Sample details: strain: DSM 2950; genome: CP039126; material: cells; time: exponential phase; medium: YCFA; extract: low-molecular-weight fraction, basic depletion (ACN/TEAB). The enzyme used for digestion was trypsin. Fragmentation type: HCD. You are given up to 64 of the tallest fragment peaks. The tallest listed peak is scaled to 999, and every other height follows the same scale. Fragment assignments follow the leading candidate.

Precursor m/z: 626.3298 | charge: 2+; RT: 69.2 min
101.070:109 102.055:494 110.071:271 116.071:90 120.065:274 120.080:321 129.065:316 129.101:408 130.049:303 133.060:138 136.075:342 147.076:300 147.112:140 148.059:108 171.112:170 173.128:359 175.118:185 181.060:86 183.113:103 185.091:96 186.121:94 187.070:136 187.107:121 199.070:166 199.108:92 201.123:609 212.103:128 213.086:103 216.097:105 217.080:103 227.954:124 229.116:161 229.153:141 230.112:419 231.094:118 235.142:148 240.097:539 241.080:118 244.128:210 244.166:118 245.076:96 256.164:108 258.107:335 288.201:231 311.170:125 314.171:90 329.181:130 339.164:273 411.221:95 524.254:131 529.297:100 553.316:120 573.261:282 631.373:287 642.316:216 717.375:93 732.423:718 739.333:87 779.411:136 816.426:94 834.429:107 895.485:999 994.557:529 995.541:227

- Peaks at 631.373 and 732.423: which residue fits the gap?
  Taking the difference yields 101.050, in agreement with threonine (T), residue mass 101.048.

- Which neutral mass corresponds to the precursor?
  Multiplying (m/z − 1.00728) by 2 gives a neutral mass of 1250.645 Da.

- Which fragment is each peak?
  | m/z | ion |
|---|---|
| 175.118 | y1 +R |
| 288.201 | y2 +L |
| 631.373 | y5 +TLE |
| 732.423 | y6 +T |
| 895.485 | y7 +Y |
| 994.557 | y8 +V |
| 258.107 | b2 +EQ |
| 240.097 | b2-H2O |
| 241.080 | b2-NH3 |
| 339.164 | b3-H2O |
| 102.055 | a1 |
| 230.112 | a2 |
| 329.181 | a3 |
| 101.070 | immonium Q |
| 136.075 | immonium Y |

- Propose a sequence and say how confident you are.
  {"EQVYTTLELR": "99%"}

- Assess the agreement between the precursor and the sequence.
  The computed m/z is 626.3326; the error is therefore -4.5 ppm.